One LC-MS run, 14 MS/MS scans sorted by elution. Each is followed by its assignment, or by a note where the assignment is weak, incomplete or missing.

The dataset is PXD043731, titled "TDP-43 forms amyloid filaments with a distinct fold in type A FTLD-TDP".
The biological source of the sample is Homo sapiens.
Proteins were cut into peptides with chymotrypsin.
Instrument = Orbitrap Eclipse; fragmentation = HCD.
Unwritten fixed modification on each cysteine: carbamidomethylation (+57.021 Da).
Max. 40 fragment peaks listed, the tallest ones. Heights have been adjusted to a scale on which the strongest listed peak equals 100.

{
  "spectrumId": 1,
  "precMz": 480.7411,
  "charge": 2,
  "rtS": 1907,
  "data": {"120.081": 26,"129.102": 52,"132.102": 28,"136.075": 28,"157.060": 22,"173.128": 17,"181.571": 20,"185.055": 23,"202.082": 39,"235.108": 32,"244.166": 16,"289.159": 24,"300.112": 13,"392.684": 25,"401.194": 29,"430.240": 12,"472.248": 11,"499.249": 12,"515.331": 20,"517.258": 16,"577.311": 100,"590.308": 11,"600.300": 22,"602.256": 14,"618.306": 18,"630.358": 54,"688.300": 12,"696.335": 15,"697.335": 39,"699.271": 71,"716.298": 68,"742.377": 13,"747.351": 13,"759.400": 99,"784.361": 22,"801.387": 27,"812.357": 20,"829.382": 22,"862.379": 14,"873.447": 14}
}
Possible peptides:
1. SNEDRNLL, probability 0.99
Intensity explained: 46%
Cleavages seen: 7 of 7
Assigned peaks: {"132.102": "y1", "185.055": "b2-NH3", "202.082": "b2", "515.331": "y4", "602.256": "b5", "630.358": "y5", "688.300": "a6", "699.271": "b6-NH3", "716.298": "b6", "742.377": "y6-NH3", "759.400": "y6", "801.387": "a7", "812.357": "b7-NH3", "829.382": "b7", "873.447": "y7"}

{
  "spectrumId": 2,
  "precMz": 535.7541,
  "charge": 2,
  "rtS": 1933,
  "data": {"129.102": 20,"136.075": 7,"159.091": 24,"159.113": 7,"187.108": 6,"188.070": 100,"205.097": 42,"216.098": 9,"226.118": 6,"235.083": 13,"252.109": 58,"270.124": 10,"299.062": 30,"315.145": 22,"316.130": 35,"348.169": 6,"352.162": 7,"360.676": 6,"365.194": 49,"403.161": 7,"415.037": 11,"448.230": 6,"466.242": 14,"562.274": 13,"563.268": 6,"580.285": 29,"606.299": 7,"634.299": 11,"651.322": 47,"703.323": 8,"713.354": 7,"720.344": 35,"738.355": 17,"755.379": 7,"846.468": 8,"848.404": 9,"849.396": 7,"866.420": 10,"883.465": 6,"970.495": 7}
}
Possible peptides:
1. NHITNASQW, probability 0.99
Intensity explained: 63%
Cleavages seen: 7 of 8
Assigned peaks: {"159.091": "immonium W", "205.097": "y1", "216.098": "int(TN)", "235.083": "b2-NH3", "252.109": "b2", "315.145": "y2-H2O", "316.130": "y2-NH3", "348.169": "b3-NH3", "360.676": "b7-H2O++", "365.194": "b3", "403.161": "y3-NH3", "448.230": "b4-H2O", "466.242": "b4", "562.274": "b5-H2O", "580.285": "b5", "634.299": "b6-NH3", "651.322": "b6", "720.344": "b7-H2O", "738.355": "b7", "848.404": "b8-H2O", "866.420": "b8"}

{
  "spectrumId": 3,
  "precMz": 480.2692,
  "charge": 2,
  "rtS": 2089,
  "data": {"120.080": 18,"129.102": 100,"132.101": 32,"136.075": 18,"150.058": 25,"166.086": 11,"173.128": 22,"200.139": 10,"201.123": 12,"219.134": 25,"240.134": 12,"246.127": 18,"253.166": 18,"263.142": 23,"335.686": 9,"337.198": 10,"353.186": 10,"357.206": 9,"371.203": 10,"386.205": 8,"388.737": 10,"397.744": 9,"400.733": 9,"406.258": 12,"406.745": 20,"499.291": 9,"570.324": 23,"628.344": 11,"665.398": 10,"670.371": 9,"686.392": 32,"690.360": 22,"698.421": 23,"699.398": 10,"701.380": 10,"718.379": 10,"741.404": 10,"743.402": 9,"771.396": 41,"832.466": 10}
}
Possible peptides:
1. KSHFVAASL, probability 0.70
Assigned peaks: {"120.080": "immonium F", "132.101": "y1", "201.123": "y2-H2O", "219.134": "y2", "335.686": "b6++", "371.203": "b7++", "670.371": "b6", "741.404": "b7"}

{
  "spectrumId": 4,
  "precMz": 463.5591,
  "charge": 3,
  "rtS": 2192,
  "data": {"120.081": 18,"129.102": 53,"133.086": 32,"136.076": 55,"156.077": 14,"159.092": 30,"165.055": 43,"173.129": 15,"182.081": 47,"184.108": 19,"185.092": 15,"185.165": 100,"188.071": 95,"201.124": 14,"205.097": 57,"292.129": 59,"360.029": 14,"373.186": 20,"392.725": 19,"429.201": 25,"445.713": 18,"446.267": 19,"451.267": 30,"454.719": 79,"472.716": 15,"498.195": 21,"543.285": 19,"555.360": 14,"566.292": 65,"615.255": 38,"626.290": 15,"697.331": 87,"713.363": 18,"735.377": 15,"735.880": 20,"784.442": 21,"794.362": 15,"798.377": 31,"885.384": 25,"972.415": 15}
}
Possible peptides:
1. VISTGHDKCVSW, probability 0.90
Intensity explained: 21%
Cleavages seen: 3 of 11
Assigned peaks: {"159.092": "immonium W", "185.165": "a2", "205.097": "y1", "292.129": "y2", "373.186": "y3-H2O", "794.362": "y6"}

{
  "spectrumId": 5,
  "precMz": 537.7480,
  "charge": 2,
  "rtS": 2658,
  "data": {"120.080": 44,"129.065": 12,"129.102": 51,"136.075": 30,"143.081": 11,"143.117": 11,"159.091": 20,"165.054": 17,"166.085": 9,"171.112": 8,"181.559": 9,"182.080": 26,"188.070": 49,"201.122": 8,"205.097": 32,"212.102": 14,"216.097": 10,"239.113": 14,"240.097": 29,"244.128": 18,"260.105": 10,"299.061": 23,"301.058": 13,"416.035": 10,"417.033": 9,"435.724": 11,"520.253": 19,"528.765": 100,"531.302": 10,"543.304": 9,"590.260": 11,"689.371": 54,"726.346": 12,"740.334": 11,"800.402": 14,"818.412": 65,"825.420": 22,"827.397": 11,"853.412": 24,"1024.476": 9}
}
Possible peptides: no peptide assigned

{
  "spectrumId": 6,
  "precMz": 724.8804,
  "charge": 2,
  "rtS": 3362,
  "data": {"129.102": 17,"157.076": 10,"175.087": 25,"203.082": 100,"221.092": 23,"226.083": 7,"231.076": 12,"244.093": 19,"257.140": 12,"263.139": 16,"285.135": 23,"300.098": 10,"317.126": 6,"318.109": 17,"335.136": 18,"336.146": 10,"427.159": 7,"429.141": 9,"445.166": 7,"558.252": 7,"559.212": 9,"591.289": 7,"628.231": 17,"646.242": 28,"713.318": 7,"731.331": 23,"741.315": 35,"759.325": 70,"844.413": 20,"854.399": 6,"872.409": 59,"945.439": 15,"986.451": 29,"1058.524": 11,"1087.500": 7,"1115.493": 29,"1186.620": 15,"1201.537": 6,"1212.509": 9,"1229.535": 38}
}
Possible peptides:
1. ARAYEPQELKPF, probability 0.70
Assigned peaks: {"263.139": "y2", "591.289": "b5", "945.439": "b8", "1058.524": "b9", "1186.620": "b10"}

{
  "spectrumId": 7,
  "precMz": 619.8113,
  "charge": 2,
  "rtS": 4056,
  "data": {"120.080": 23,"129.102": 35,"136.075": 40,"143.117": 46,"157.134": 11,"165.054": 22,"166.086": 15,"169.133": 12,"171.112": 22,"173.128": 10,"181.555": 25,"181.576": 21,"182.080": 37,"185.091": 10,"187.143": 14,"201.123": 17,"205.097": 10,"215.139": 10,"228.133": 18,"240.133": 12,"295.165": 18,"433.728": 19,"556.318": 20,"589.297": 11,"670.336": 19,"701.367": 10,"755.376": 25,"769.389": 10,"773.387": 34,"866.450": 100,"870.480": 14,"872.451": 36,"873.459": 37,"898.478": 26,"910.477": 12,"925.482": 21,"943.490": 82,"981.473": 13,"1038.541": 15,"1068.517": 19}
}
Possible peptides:
1. GLSDPVNRAYF, probability 0.99
Intensity explained: 38%
Cleavages seen: 7 of 10
Assigned peaks: {"120.080": "immonium F", "136.075": "immonium Y", "143.117": "a2", "166.086": "y1", "171.112": "b2", "240.133": "b3-H2O", "433.728": "y7++", "670.336": "y5", "701.367": "int(PVNRAY)", "769.389": "y6", "866.450": "y7", "910.477": "b9", "981.473": "y8", "1068.517": "y9"}

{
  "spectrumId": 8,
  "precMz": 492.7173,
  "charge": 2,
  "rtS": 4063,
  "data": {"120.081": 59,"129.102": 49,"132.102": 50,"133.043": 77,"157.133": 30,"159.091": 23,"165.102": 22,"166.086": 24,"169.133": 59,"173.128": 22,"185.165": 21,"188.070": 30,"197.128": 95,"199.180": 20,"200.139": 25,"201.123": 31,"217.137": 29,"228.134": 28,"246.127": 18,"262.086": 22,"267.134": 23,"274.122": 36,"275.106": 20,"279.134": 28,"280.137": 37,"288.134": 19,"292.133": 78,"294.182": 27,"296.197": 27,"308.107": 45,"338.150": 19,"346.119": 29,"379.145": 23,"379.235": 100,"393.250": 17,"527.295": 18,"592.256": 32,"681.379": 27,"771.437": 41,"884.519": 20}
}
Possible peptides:
1. FCANVTCL, probability 0.90
Intensity explained: 31%
Cleavages seen: 5 of 7
Assigned peaks: {"120.081": "immonium F", "132.102": "y1", "133.043": "immonium C(cam)", "274.122": "y2-H2O", "292.133": "y2", "308.107": "b2", "346.119": "int(CAN)", "379.145": "b3", "592.256": "b5"}

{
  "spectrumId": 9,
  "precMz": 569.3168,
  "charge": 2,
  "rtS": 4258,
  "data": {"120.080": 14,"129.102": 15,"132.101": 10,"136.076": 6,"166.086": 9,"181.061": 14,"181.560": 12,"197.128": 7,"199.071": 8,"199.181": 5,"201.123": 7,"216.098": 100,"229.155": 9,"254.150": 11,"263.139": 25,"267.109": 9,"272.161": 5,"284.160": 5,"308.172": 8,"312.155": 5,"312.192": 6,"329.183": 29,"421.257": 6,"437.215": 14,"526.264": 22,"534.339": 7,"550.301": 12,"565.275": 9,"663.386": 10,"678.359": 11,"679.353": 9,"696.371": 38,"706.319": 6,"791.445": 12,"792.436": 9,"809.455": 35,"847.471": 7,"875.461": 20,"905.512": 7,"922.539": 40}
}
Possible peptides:
1. SQLLGLHEQL, probability 0.95
Intensity explained: 61%
Cleavages seen: 5 of 9
Assigned peaks: {"132.101": "y1", "199.071": "b2-NH3", "216.098": "b2", "267.109": "int(HE)", "308.172": "int(GLH)", "312.155": "b3-NH3", "329.183": "b3", "421.257": "int(LGLH)", "437.215": "int(GLHE)", "526.264": "y4", "678.359": "y6-H2O", "696.371": "y6", "791.445": "y7-H2O", "792.436": "y7-NH3", "809.455": "y7", "905.512": "y8-NH3", "922.539": "y8"}

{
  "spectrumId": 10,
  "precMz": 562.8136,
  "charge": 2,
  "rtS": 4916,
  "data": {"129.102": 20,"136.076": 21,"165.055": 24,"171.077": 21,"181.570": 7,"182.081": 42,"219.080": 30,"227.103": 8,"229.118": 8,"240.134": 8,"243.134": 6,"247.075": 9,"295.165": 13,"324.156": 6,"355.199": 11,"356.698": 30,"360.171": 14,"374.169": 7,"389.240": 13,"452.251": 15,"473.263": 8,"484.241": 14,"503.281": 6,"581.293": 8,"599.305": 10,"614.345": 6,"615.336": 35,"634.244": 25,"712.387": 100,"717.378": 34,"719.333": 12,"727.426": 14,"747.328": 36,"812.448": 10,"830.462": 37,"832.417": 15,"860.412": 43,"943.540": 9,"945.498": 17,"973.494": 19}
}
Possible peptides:
1. SKTSVVDLLY, probability 0.90
Intensity explained: 22%
Cleavages seen: 4 of 9
Assigned peaks: {"136.076": "immonium Y", "182.081": "y1", "295.165": "y2", "503.281": "b5", "717.378": "b7", "812.448": "b8-H2O", "830.462": "b8", "943.540": "b9"}
Looks chimeric with: DMACRIILPPEKEL (3+, m/z 562.30): b2 247.075, y3 389.240, y5 615.336, b5 634.244, y6 712.387, b6 747.328, b7 860.412, b8 973.494

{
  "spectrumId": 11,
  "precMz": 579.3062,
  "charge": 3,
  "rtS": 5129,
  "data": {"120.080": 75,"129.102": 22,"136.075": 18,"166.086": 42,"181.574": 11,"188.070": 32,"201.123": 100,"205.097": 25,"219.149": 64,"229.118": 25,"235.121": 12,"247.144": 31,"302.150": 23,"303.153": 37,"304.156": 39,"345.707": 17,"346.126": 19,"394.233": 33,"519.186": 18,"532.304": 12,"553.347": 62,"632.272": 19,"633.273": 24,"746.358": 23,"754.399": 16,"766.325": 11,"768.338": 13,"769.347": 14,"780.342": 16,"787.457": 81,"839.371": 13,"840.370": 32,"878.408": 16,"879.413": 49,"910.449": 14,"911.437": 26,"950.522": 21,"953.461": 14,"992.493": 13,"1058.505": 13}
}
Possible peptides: unknown

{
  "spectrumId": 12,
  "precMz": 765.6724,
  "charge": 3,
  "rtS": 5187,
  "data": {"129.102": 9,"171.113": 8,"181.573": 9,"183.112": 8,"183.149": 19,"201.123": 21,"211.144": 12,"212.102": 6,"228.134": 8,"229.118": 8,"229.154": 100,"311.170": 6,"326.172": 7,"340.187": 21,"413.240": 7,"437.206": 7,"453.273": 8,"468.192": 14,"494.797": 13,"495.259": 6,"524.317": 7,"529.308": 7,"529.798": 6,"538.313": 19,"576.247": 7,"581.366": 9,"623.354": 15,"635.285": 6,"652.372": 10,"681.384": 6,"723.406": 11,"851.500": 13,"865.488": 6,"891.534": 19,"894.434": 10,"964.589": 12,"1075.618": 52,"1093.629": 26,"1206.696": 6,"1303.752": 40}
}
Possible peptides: unassigned

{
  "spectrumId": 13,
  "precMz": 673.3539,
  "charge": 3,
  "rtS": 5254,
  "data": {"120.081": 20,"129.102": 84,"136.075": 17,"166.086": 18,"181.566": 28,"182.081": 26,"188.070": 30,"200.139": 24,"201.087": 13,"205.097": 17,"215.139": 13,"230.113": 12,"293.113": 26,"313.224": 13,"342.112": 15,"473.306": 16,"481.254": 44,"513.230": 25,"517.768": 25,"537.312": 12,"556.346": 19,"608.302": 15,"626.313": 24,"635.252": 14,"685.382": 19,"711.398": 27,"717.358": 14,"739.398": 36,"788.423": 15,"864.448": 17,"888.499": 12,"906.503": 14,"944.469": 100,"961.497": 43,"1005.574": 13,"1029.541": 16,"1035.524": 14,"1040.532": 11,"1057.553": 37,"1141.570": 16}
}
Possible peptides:
1. KLASGVEGSDIPDDGKLIGF, probability 0.90
Intensity explained: 43%
Cleavages seen: 7 of 19
Assigned peaks: {"120.081": "immonium F", "166.086": "y1", "205.097": "y2-H2O", "313.224": "b3", "481.254": "y9++", "513.230": "int(PDDGK)", "556.346": "b6", "626.313": "b13-H2O++", "685.382": "b7", "864.448": "y8", "944.469": "b10", "961.497": "y9", "1040.532": "b11-NH3", "1057.553": "b11"}

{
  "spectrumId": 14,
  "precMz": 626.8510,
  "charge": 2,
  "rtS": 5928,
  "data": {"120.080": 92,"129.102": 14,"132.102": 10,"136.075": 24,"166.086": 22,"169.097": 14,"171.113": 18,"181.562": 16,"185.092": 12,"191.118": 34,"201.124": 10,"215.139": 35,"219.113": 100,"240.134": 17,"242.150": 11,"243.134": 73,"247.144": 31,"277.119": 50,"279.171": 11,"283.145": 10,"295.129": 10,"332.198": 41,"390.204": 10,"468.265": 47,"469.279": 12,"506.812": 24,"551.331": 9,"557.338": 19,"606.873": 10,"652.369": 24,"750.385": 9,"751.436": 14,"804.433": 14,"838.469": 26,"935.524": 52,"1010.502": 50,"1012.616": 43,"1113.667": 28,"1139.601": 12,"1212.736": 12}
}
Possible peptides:
1. IGFPSVGKSTFL, probability 0.99
Intensity explained: 30%
Cleavages seen: 8 of 11
Assigned peaks: {"120.080": "immonium F", "132.102": "y1", "171.113": "b2", "279.171": "y2", "468.265": "y9++", "469.279": "int(PSVGK)", "652.369": "y6", "751.436": "y7", "838.469": "y8", "935.524": "y9", "1139.601": "y11"}